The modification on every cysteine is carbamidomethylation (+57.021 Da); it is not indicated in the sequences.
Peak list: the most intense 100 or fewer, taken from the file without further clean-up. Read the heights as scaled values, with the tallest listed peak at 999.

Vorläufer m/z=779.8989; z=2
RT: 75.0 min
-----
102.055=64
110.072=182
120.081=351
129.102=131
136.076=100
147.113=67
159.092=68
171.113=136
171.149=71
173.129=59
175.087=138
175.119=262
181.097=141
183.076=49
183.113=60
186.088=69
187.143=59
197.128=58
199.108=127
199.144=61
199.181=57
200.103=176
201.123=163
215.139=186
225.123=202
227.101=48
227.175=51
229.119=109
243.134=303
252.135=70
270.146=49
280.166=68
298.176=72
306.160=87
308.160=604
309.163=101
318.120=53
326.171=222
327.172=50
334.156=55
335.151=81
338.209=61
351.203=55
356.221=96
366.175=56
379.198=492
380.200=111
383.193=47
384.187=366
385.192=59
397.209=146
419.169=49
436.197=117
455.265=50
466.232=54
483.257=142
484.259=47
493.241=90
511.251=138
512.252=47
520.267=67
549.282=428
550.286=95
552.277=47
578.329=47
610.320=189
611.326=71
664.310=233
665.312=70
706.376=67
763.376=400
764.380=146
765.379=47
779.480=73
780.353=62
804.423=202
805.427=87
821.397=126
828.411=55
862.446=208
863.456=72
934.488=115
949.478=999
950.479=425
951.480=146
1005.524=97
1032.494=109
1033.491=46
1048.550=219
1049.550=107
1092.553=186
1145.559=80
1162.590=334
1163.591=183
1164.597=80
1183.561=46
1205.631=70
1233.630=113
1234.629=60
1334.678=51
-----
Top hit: [Formyl]-VPTANVSVVDLTCR
Assignment confidence: fairly high, 90%
Calculated mass: 1557.7821 Da | Share of listed intensity explained: 70% | Backbone bonds with an ion: 12 of 13 | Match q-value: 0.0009 | Protein: Glyceraldehyde-3-phosphate dehydrogenase (GAPDH, P04406) | Location: 235-248 | Precursor neutral mass: 1557.783 Da | Residues the ladder does not order: V1-P2
Explained peaks:
- y8, 949.48
- b3-H2O, 308.16
- b4-H2O, 379.20
- y4, 549.28
- y8+i, 950.48
- y6, 763.38
- PTAN internal, 384.19
- y10, 1162.59
- y1, 175.12
- y5, 664.31
- b3, 326.17
- y9, 1048.55
- y7, 862.45
- b2, 225.12
- b6, 610.32
- LT internal, 215.14
- y10+i, 1163.59
- DL-CO internal, 201.12
- y6+i, 764.38
- b4, 397.21
- y8+2i, 951.48
- a5, 483.26
- PT-H2O internal, 181.10
- b5, 511.25
- PT-CO internal, 171.11
- PT internal, 199.11
- y3, 436.20
- y11, 1233.63
- b4-H2O+i, 380.20
- DL internal, 229.12
- y9+i, 1049.55
- b3-H2O+i, 309.16
- y4+i, 550.29
- b5-H2O, 493.24
- y2, 335.15
- y10-NH3, 1145.56
- y10+2i, 1164.60
- y7+i, 863.46
- a3, 298.18
- b6+i, 611.33
- VV-CO internal, 171.15
- PTA-H2O internal, 252.14
- y5+i, 665.31
- AN internal, 186.09
- VV internal, 199.14
- y11+i, 1234.63
- LT-CO internal, 187.14
- PTAN internal+i, 385.19
- a2, 197.13
- y2-NH3, 318.12
- y12, 1334.68
- b3+i, 327.17
- PTA internal, 270.15
- y3-NH3, 419.17
- a5+i, 484.26
- b5+i, 512.25
- y6+2i, 765.38

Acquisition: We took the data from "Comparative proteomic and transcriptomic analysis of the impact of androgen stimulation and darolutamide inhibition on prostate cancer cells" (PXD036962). The sample comes from Homo sapiens. Sample details: strain: VCaP; material: prostate cancer cell line. Proteolysis was carried out with trypsin. The measurements used Q Exactive Plus as the mass spectrometer and HCD for fragmentation.